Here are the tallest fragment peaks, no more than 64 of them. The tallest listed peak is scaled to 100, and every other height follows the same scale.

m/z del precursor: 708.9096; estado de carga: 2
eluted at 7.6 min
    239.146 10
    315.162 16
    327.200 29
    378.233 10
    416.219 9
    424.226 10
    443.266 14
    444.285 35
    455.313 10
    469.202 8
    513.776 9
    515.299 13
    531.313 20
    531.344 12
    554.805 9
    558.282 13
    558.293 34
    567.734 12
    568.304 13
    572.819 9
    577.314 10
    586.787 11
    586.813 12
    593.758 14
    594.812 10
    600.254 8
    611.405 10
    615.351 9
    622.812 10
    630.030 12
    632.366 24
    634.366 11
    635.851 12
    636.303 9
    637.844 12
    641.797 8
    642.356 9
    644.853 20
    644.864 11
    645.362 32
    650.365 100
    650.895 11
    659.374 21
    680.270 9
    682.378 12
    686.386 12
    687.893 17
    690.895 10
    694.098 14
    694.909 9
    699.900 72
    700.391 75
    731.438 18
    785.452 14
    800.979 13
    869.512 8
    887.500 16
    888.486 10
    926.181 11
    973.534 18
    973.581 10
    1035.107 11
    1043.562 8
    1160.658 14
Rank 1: KQSVDKVTSPTKV 99%
PTMs: none
Molecular formula: C61H109N17O21
Calculated monoisotopic mass: 1415.7984 Da
Intensity explained: 45%
Precursor neutral mass: 1415.805 Da
Marked peaks:
* 443.27 = b4
* 444.29 = y4
* 531.31 = y5
* 558.29 = b5
* 577.31 = b11-H2O++
* 632.37 = y6
* 635.85 = y12-H2O++
* 644.86 = y12++
* 650.37 = b12++
* 686.39 = b6
* 699.90 = p-H2O++
* 700.39 = p-NH3++
* 731.44 = y7
* 785.45 = b7
* 973.53 = b9
* 1160.66 = y11

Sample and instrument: Origin (species): Mus musculus. The sample: material: kidney; extract: endogenous peptide extract. These peptides were analyzed without prior protease digestion. Spectra were acquired on timsTOF HT.